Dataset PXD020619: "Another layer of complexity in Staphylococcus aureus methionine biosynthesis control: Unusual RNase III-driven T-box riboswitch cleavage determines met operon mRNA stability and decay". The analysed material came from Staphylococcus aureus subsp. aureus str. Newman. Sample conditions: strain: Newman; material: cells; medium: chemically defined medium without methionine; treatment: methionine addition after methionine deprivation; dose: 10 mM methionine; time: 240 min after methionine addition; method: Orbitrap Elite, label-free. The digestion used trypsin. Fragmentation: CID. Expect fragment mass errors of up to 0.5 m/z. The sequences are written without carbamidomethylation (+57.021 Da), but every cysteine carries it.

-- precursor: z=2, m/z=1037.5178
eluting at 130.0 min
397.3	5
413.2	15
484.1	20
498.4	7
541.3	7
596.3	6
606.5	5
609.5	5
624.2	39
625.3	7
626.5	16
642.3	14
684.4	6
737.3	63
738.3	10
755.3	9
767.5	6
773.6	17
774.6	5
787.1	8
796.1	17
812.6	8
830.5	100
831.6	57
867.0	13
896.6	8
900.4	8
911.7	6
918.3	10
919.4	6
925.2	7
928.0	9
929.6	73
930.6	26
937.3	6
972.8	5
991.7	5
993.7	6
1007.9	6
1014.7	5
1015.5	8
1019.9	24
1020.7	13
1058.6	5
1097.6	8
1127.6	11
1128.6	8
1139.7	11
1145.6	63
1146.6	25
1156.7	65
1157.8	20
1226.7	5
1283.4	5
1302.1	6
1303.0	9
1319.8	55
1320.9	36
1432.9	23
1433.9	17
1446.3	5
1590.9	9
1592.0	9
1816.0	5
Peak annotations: 397.3 y3 +HLK | 498.4 y4 +T | 626.5 y5 +Q | 773.6 y6 +F | 830.5 y7 +G | 929.6 y8 +V | 1156.7 y10 +NI | 1319.8 y11 +Y | 1432.9 y12 +L | 767.5 y13++ +T | 1590.9 y14 +G | 796.1 y14++ | 867.0 y16++ +AA | 413.2 b4 | 484.1 b5 +A | 541.3 b6 +G | 642.3 b7 +T | 755.3 b8 +L | 1145.6 b11 +YNI | 609.5 y5-NH3 | 812.6 y7-H2O | 911.7 y8-H2O | 1139.7 y10-NH3 | 787.1 y14-H2O++ | 624.2 b7-H2O | 737.3 b8-H2O | 900.4 b9-H2O | 1015.5 b10-NH3 | 1127.6 b11-H2O | 1226.7 b12-H2O | 774.6 y6 M+1 | 831.6 y7 M+1 | 930.6 y8 M+1 | 1146.6 b11 M+1 | 1157.8 y10 M+1 | 1320.9 y11 M+1 | 1433.9 y12 M+1 | 1592.0 y14 M+1
Suggested sequence: (-17.03)-QDDAAGTLYNIVGFQTHLK 99%
Mods: cyclisation to pyroglutamate on the N-terminus
Formula: C93H140N24O30
Theoretical neutral mass: 2073.0167 Da
Mass error: +2.1 ppm
Intensity explained: 82%
Bond coverage: 13 of 18
Protein match: Methylenetetrahydrofolate--tRNA-(uracil-5-)-methyltransferase TrmFO (trmFO, A6QGF1)
Position in protein: 266-284